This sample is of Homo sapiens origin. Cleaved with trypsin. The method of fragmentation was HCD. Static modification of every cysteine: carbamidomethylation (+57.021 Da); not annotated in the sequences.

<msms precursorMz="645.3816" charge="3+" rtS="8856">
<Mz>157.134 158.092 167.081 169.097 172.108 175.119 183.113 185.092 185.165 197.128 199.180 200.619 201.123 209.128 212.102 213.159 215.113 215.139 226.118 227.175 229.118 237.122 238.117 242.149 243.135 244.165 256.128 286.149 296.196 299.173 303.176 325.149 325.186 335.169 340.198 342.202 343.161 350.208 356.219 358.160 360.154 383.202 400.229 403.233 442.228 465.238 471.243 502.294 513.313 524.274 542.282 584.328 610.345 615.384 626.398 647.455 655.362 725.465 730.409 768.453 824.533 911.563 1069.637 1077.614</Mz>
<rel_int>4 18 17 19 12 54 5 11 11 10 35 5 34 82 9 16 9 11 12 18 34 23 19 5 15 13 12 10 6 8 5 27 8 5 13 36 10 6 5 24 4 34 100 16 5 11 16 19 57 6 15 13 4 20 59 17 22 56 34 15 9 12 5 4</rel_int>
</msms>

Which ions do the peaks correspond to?
175.119 y(1) | 303.176 y(3) | 400.229 y(4) | 200.619 y(4)²⁺ | 513.313 y(5) | 626.398 y(6) | 725.465 y(7) | 824.533 y(8) | 911.563 y(9) | 1069.637 y(11) | 227.175 b(2) | 342.202 b(3) | 584.328 b(5) | 768.453 b(7) | 158.092 y(1)-NH3 | 215.113 y(2)-NH3 | 286.149 y(3)-NH3 | 383.202 y(4)-NH3 | 199.180 a(2) | 167.081 int(PS-H2O) | 169.097 int(AP) | 185.092 int(PS) | 185.165 int(VL-CO) | 201.123 int(LD-CO) | 213.159 int(VL) | 215.139 int(LE-CO) | 226.118 int(PAG) | 229.118 int(LD) | 238.117 int(APS-H2O) | 243.135 int(LE) | 256.128 int(APS) | 343.161 int(PSAS) | 356.219 int(LEL) | 358.160 int(DLE) | 442.228 int(PSASV) | 471.243 int(LDLE)

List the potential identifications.
1) LLDLELAPSASVVLLPAGR	high

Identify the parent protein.
UBX domain-containing protein 4 (UBXN4, Q92575), residues 380 to 398.

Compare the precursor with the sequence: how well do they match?
theoretical_mz=645.3822; error=-1.0 ppm.

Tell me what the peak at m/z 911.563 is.
The signal at m/z 911.563 is annotated y(9): the last 9 residues (SVVLLPAGR), charge 1+.